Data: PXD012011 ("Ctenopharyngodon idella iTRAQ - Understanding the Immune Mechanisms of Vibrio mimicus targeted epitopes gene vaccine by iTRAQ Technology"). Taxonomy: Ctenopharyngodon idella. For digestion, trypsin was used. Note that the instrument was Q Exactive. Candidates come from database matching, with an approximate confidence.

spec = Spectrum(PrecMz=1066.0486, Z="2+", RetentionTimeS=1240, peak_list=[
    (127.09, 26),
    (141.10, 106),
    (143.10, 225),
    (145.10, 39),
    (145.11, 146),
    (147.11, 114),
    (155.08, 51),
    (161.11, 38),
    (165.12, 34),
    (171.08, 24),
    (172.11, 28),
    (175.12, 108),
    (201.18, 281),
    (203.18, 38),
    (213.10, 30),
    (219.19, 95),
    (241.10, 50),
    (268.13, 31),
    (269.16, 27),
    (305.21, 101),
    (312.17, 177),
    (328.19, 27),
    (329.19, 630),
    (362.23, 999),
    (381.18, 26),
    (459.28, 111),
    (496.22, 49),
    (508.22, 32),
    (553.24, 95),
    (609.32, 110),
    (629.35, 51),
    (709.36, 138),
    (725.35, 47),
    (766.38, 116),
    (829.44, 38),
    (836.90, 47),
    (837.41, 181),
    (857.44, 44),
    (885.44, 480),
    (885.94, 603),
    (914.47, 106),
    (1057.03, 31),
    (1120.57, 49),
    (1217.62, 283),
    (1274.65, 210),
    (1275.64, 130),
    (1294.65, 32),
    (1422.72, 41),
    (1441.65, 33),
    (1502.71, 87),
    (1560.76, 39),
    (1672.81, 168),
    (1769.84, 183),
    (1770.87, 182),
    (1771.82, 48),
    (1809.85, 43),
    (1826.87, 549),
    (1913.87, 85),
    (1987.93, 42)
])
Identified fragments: y1 +R (175.12) | y3 +PG (329.19) | y7 (709.36) | y8 +G (766.38) | y9 +A (837.41) | y12 +P[Oxidation]GL (1120.57) | y13 +P (1217.62) | y13(2+) (609.32) | y14 +G (1274.65) | y16 +PM (1502.71) | y18 +P[Oxidation]G (1672.81) | y18(2+) (836.90) | y19 +P (1769.84) | y19(2+) (885.44) | b1 +[iTRAQ8plex]-G (362.23) | b2 +P (459.28) | b4 +P[Oxidation]G (629.35) | b6 +PM (857.44) | b7 +G (914.47) | b11 (1294.65) | b13 +AG (1422.72) | y3-NH3 (312.17) | precursor-H2O(2+) (1057.03) | internal GP-CO (127.09) | internal GP (155.08) | internal P[Oxidation]G (171.08) | internal PPGE (381.18) | internal PP[Oxidation]GPMG (553.24) | whole tag (305.21) | y19(2+) M+1 (885.94)
Peptide: [iTRAQ8plex]-GPP[Oxidation]GPMGPP[Oxidation]GLAGPPGEPGR (likely)